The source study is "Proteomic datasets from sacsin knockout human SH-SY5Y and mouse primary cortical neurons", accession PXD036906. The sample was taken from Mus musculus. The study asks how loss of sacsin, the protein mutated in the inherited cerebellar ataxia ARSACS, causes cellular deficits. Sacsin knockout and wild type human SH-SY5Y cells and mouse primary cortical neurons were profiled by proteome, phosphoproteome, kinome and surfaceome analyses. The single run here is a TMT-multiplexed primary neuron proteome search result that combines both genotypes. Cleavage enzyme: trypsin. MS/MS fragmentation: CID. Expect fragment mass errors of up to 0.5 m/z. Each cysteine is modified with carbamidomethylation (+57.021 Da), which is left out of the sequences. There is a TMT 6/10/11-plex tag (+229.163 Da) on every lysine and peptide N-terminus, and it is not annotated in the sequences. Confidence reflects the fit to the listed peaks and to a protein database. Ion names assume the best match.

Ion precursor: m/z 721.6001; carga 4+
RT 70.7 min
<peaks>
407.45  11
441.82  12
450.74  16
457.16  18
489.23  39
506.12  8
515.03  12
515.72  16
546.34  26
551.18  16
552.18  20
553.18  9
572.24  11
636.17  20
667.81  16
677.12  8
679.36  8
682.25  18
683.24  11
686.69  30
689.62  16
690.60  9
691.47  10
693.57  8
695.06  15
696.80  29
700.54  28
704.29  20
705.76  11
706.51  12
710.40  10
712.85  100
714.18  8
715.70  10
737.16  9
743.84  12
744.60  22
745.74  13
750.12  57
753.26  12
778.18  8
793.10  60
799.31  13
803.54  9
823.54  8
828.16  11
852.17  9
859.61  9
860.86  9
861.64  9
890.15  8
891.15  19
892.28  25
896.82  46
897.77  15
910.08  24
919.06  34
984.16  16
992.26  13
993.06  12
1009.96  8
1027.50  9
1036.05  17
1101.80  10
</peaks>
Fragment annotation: 489.23 = y4 | 636.17 = y5 +F | 737.16 = y6 +T | 753.26 = y12++ | 919.06 = y15++ +DDT | 992.26 = y16++ +F | 1036.05 = y17++ +S | 457.16 = b2 +NI | 682.25 = b4 +PQ | 896.82 = b13++ | 1009.96 = b15++ +PE | 823.54 = b12-H2O++
Putative peptide: NIPQMSFDDTEREPEQTFSLNR
Conf.: very high
Modified residues: only the fixed ones
Calculated monoisotopic mass: 2882.3708 Da
Mass error: +0.2 ppm
Bond coverage: 11 of 21
Protein match: PITH domain-containing protein 1 (Pithd1, Q8BWR2)
Position in protein: 110-131
Organism: Mus musculus
Observed mass: 2882.371 Da